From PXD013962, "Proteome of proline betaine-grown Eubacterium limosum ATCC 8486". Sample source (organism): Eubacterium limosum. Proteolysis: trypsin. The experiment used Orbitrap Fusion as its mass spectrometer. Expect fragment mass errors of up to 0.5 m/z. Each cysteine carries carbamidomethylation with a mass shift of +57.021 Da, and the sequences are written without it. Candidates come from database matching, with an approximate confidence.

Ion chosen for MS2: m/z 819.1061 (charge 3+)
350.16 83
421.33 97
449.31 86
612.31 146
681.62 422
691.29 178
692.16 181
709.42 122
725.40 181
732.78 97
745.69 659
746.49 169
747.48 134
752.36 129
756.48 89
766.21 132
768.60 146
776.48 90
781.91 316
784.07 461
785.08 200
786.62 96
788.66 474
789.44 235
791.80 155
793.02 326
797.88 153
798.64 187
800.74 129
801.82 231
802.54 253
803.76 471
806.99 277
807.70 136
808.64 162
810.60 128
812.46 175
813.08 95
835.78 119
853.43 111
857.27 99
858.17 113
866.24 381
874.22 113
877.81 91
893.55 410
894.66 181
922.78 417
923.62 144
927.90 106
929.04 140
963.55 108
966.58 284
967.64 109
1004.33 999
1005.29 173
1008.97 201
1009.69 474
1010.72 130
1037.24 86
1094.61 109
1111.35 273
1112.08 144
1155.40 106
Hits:
1. YADVYLQIKPGTNVALFNGLMK (99%)
Modifications: none
Elemental formula: C114H179N27O31S
Calculated mass: 2454.2981 Da
Precursor mass error: -0.7 ppm
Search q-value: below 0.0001
Stretches of unproven order: Y1-A2, P10-N13, A15-L16, F17-M21
Assigned peaks:
- b3, 350.16
- b4, 449.31
- b5, 612.31
- y13^2+, 681.62
- y6, 709.42
- b6, 725.40
- b13^2+, 732.78
- y14^2+, 745.69
- b14^2+, 781.91
- b15-18^2+, 808.64
- b7, 853.43
- y16^2+, 866.24
- b16^2+, 874.22
- y8, 893.55
- y8 isotope, 894.66
- y17^2+, 922.78
- b8, 966.58
- b8 isotope, 967.64
- y18^2+, 1004.33
- b9, 1094.61
- y20^2+, 1111.35
- b21^2+, 1155.40